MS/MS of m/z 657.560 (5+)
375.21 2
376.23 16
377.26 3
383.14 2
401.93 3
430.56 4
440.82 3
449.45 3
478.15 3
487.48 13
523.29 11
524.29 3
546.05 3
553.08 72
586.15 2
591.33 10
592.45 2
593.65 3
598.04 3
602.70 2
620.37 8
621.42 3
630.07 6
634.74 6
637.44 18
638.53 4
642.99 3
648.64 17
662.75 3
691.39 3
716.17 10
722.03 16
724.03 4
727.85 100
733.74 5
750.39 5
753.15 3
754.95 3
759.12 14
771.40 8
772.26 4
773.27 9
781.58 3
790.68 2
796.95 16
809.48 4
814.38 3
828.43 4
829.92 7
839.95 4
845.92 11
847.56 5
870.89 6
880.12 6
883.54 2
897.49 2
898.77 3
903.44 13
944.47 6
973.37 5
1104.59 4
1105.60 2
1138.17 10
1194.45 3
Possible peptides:
1. [+229.1629]-TFIGPGGNMPGYLRPETAQGIFLNFK[+229.1629] (confidence 99%)
Modifications: a TMT 6/10/11-plex tag on the N-terminus and a TMT 6/10/11-plex tag on K26
Formula: C147[13C]8H237N35[15N]2O39S
Monoisotopic mass: 3282.7629 Da
Neutral mass: 3282.764 Da
Stretches of unproven order: T1-F2, G4-N8, P10-R14, P15-I21
Matched peaks: y17³⁺ = 727.85 | b9²⁺ = 553.08 | y3 = 637.44 | y1 = 376.23 | b13-H2O²⁺ = 759.12 | b8²⁺ = 487.48 | b14²⁺ = 845.92 | y2 = 523.29 | b3 = 591.33 | y3-NH3 or a4 = 620.37 | b8 = 973.37 | y4 = 750.39 | y3 M+1 = 638.53 | b9 = 1104.59 | b2 = 478.15 | y2 M+1 = 524.29 | y1 M+1 = 377.26 | b3 M+1 = 592.45 | y5 = 897.49 | b9 M+1 = 1105.60

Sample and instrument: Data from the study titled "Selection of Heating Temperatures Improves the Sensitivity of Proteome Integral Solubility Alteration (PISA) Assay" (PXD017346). The specimen is from Homo sapiens. The study evaluates how the choice of heating temperatures affects the sensitivity of the proteome integral solubility alteration (PISA) thermal shift assay. Human cell line lysate was treated with a ligand (here 10 mM NAD) or control, heated at selected temperatures (52 and 54 °C), and the soluble fractions were compared by TMT-based quantitative proteomics. Proteins were digested with trypsin. Recorded with CID fragmentation (instrument: Orbitrap Fusion). Fragment tolerance: 0.5 m/z.